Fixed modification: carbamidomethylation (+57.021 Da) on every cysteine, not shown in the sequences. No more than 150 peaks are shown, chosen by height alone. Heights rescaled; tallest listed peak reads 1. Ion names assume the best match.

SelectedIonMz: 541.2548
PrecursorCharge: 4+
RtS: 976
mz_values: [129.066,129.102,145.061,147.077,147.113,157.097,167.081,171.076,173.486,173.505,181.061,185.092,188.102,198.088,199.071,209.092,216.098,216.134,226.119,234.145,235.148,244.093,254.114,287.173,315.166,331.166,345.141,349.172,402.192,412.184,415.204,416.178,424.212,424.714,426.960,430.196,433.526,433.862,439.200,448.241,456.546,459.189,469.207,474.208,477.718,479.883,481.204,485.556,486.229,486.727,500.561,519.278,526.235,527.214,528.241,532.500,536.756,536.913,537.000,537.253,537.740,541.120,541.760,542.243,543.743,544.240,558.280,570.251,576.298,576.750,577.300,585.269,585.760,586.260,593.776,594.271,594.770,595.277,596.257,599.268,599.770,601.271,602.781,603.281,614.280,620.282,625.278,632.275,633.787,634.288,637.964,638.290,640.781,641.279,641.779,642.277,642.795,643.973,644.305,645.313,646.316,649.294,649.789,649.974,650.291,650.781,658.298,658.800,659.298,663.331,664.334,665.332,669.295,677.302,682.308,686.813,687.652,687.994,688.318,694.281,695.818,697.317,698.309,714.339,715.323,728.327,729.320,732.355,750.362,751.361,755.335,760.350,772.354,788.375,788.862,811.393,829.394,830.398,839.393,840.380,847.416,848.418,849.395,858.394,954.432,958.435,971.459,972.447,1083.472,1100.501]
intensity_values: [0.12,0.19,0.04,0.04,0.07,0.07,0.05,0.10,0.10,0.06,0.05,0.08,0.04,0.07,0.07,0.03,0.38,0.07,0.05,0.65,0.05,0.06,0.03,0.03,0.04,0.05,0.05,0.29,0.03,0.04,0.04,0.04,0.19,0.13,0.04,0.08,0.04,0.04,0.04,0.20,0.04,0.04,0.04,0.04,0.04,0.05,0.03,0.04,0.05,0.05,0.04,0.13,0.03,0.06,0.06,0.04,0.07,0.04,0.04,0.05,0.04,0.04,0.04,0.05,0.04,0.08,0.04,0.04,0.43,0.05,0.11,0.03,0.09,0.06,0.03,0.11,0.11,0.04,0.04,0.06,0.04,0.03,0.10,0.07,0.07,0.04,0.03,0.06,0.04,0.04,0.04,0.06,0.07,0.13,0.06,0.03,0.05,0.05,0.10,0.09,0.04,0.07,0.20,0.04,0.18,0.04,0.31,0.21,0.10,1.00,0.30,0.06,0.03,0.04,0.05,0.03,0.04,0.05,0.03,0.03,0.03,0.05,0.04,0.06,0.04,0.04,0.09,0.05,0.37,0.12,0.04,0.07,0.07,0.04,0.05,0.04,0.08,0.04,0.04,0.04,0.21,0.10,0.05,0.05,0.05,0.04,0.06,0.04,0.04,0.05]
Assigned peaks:
129.066 internal-GA
129.102 y1-H2O
145.061 internal-SG
147.113 y1
157.097 internal-PS-CO
167.081 internal-PS-H2O
185.092 internal-PS
188.102 a2
198.088 b2-H2O
199.071 b2-NH3
216.098 b2
216.134 y2-H2O
226.119 internal-QP
234.145 y2
235.148 y2 13C
244.093 internal-NE
315.166 internal-SGAV
331.166 y3-H2O
345.141 b3
349.172 y3
415.204 y9-H2O²⁺
416.178 internal-GKDD
424.212 y9²⁺
424.714 y9²⁺ 13C
439.200 b12³⁺
448.241 y4
459.189 b4
486.229 internal-NENK
500.561 b14³⁺
519.278 y5
528.241 b10-NH3²⁺
536.756 b10²⁺
537.000 prec-NH3⁴⁺
537.253 prec-NH3⁴⁺ 13C
570.251 b5-NH3
576.298 y6
577.300 y6 13C
585.269 b11-H2O²⁺
585.760 b11-NH3²⁺
586.260 b11-NH3²⁺ 13C
594.271 b11²⁺
594.770 b11²⁺ 13C
595.277 b11²⁺ 13C2
644.305 b6
649.294 b12-H2O²⁺
649.789 b12-NH3²⁺
650.291 b12-NH3²⁺ 13C
658.298 b12²⁺
658.800 b12²⁺ 13C
659.298 b12²⁺ 13C2
663.331 y7
664.334 y7 13C
665.332 y7 13C2
686.813 y14-H2O²⁺
687.652 y20³⁺
698.309 b13-NH3²⁺
732.355 y8-H2O
750.362 y8
751.361 y8 13C
755.335 b7-NH3
772.354 b7
788.375 y16²⁺
847.416 y9
848.418 y9 13C
Leading candidate: TNENKGQGKDDQPSSGAVDSK
Chance of being right: 99%
Mods: none
Calculated monoisotopic mass: 2160.9883 Da
Intensity explained: 66%
Bond coverage: 18 of 20
Source protein: Rho GTPase-activating protein 18 (Arhgap18, Q8K0Q5)
Residues: 194-214
Order not shown by the fragments: G8-D10

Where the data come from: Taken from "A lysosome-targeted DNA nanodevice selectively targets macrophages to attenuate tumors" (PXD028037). The sample under study is from Mus musculus. The proteins underwent trypsin digestion. Data were collected with HCD fragmentation on Orbitrap Fusion Lumos.